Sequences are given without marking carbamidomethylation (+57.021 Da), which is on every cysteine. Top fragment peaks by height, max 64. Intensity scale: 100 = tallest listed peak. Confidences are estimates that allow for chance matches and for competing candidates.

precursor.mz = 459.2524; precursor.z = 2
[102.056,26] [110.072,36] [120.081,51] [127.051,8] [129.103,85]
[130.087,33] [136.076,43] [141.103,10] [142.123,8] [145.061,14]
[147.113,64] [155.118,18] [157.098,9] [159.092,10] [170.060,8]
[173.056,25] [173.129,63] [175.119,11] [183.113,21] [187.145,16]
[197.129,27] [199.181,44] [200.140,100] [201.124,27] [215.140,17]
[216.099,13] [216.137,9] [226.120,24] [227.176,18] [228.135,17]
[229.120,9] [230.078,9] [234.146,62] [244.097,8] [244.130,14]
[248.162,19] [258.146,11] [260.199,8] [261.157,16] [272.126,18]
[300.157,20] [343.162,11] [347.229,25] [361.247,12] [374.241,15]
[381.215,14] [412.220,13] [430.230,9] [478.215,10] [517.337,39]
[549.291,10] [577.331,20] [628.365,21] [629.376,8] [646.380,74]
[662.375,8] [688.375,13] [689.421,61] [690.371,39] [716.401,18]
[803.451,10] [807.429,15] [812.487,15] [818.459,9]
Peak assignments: [(102.06, "imm(E)"), (129.10, "y1-H2O"), (130.09, "y1-NH3"), (145.06, "a2"), (147.11, "y1"), (173.06, "b2"), (216.14, "y2-H2O"), (234.15, "y2"), (244.13, "a3"), (272.13, "b3"), (300.16, "int. EGI"), (343.16, "int. GVEG"), (347.23, "y3"), (517.34, "y5"), (628.37, "y6-H2O"), (646.38, "y6")]
Proposed sequence: DGVEGIISK, probability 99%
Modified residues: none; Chemical formula: C39H68N10O15; Monoisotopic mass: 916.4866 Da; Precursor mass error: +4.0 ppm; Cleavages seen: 6 of 8; Residues the ladder does not order: D1-G2, G5-I6

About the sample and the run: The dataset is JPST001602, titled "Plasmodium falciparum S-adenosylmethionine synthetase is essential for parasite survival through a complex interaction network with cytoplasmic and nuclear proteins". Experimental condition: organism: Plasmodium falciparum; strain: NF54; extract: streptavidin pull-down of biotinylated proteins; method: nanoLC-MS/MS Orbitrap Exploris 480 DDA positive mode. The peptides come from proteins digested with trypsin. Which fragmentation method? HCD.